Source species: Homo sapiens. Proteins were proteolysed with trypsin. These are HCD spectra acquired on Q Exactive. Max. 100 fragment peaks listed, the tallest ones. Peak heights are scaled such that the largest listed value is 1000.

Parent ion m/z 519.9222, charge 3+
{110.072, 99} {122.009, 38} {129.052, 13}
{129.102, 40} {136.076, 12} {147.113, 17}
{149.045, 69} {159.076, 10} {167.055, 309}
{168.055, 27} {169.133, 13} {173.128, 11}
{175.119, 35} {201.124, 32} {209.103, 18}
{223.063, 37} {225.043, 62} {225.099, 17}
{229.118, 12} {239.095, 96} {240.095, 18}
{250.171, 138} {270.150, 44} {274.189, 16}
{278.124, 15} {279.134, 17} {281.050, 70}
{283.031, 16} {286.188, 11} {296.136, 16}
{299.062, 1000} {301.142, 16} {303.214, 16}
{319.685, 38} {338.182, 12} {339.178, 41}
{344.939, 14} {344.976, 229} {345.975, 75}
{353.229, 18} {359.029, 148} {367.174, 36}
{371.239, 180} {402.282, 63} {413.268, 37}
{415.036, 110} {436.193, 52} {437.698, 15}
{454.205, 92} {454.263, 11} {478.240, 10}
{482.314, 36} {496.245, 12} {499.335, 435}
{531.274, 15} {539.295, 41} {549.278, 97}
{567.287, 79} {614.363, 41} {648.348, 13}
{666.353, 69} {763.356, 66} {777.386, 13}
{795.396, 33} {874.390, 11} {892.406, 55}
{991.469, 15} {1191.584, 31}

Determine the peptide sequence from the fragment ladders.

Converting the precursor at m/z 519.9222 (3+) to neutral mass gives 1556.745 Da.

From the C-terminus, the y series, with water plus one proton (19.018) as its origin:
y1 147.113: +128.095 = K
y2 303.214: +156.101 = R
y3 402.282: +99.068 = V
y4 499.335: +97.053 = P
y5 614.363: +115.028 = D
y6 763.356: +148.993 = C(+45.99)
y7 892.406: +129.050 = E
y8 991.469: +99.063 = V
y10 1191.584: +200.115 = a gap that may be L/I + S, or T + V (this step gives no order)
What is left from the last y ion to MH+: 366.17 = a gap (residues unknown)

Stepping through the b ions from the N-terminus, beginning from a proton (1.007):
b2 159.076: +158.069 = a gap that may be A + S, or G + T (this step gives no order)
b4 367.174: +208.098 = a gap that may be A + H (this step gives no order)
b5 454.205: +87.031 = S
b6 567.287: +113.082 = L/I
b7 666.353: +99.066 = V
b8 795.396: +129.043 = E

Combined: [158.069][208.098]SLVEC[Methylthio]DPVRK. These steps give only the mass of each gap. L = Leu or Ile.

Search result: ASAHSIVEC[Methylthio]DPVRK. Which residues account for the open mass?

158.069: AS, 158.069 by calculation
208.098: AH, 208.096 by calculation
Total: 1556.744 Da calculated, 1556.745 Da from the precursor.

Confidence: 95%
What each peak is:
y1 147.11
y2 303.21
y3 402.28
y4 499.34
y4²⁺ 250.17
y5 614.36
y6 763.36
y7 892.41
y8 991.47
y10 1191.58
y13³⁺ 496.25
b2 159.08
b4 367.17
b5 454.21
b6 567.29
b7 666.35
b8 795.40
y1-H2O 129.10
y2-NH3 286.19
y4-NH3 482.31
y7-H2O 874.39
y7-H2O²⁺ 437.70
b5-H2O 436.19
b6-H2O 549.28
b7-H2O 648.35
b8-H2O 777.39
a4 339.18
a6 539.30
internal-SAH-H2O 278.12
internal-SAH 296.14
internal-HSI 338.18
internal-PVR 353.23
immonium H 110.07